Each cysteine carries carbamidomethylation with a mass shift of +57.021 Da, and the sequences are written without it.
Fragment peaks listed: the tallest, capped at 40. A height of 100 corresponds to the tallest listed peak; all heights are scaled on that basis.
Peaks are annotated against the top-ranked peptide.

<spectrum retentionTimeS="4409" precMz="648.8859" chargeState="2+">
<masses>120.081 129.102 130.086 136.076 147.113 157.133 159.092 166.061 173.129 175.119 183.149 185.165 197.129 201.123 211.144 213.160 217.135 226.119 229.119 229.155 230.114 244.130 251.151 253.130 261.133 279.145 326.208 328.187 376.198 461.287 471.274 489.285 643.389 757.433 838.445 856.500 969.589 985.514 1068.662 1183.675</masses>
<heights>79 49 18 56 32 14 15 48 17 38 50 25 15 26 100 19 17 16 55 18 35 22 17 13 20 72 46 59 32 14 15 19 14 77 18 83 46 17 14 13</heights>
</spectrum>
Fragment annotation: [(175.119, "y1"), (201.123, "a2"), (229.119, "b2"), (328.187, "b3"), (643.389, "y6"), (757.433, "y7"), (856.500, "y8"), (969.589, "y9"), (1068.662, "y10"), (1183.675, "y11")]
Leading candidate: IDVLVNNAGILR (prob. 99%)
Formula: C57H101N17O17
Matched intensity: 31%
Cleavages seen: 7 of 11
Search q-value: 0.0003
Order not shown by the fragments: N7-L11

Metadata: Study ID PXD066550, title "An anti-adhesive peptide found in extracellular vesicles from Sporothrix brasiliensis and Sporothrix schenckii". The analysed material came from Sporothrix sp. Extracellular vesicles were isolated from two sporotrichosis agents, Sporothrix brasiliensis and Sporothrix schenckii, grown on solid medium, and their protein cargo was characterised by label-free proteomics to find shared and species-specific components. Three biological replicates per species were run, mostly in technical duplicate. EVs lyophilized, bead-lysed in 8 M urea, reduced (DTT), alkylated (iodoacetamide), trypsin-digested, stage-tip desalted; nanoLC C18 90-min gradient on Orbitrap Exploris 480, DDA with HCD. The proteins were cleaved with trypsin. MS/MS on Orbitrap Exploris 480, fragmentation by HCD.